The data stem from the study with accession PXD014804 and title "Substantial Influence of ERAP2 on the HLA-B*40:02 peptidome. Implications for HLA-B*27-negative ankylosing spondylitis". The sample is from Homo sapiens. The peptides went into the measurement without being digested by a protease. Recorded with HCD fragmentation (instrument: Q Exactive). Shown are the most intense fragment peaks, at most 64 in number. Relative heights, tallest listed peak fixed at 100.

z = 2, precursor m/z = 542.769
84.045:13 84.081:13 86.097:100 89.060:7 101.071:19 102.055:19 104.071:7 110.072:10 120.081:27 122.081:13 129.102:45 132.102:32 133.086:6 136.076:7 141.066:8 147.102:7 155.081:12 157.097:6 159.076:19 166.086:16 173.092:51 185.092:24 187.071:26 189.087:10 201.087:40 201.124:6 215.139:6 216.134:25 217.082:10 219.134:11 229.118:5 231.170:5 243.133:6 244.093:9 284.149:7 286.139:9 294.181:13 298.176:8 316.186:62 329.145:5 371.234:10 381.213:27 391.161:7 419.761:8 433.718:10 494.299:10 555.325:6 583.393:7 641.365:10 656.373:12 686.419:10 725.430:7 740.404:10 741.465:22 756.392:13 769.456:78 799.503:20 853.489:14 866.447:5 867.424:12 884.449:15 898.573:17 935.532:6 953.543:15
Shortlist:
1. AEQDFISKF 99%
Theoretical neutral mass: 1083.5237 Da; Matched intensity: 39%; From protein: Exocyst complex component 1 (EXOC1, Q9NV70); Stretches of unproven order: A1-E2
Identified fragments: 84.045: immonium E-H2O, 84.081: immonium K-NH3, 86.097: immonium L/I, 101.071: immonium Q, 102.055: immonium E, 120.081: immonium F, 166.086: y(1)+, 173.092: a(2)+, 201.087: b(2)+, 294.181: y(2)+, 329.145: b(3)+, 381.213: y(3)+, 391.161: int. QDF, 494.299: y(4)+, 641.365: y(5)+, 756.392: y(6)+, 866.447: y(7)-H2O+, 867.424: y(7)-NH3+, 884.449: y(7)+
Likely co-fragmented peptide: GEVIRTLPSL [z=2] - 132.102: y(1)+, 187.071: b(2)+, 219.134: y(2)+, 286.139: b(3)+, 316.186: y(3)+, 555.325: b(5)+, 656.373: b(6)+, 686.419: y(6)+, 769.456: b(7)+, 799.503: y(7)+, 898.573: y(8)+, 953.543: b(9)+